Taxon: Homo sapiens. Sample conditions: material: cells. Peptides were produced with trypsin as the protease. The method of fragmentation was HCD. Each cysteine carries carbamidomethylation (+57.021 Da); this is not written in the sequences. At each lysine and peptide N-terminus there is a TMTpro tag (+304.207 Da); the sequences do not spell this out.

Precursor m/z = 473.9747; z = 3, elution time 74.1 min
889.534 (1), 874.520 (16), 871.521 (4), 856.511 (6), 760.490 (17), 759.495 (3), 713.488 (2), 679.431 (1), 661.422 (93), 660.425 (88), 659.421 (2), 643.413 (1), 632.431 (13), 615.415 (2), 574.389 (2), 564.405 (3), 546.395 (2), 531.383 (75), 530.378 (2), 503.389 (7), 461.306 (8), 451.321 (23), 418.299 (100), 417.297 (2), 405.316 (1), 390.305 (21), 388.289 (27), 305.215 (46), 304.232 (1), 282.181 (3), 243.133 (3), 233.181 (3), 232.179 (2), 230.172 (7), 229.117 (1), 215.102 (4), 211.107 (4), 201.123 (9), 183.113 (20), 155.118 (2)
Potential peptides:
* IIGHMLK - favoured
Labelled peaks: 418.30 is b(1); 531.38 is b(2); 305.22 is tag ion; 451.32 is y(1); 390.31 is a(1); 503.39 is a(2); 856.51 is b(5); 564.41 is y(2); 546.40 is y(2)-H2O; 889.53 is y(5)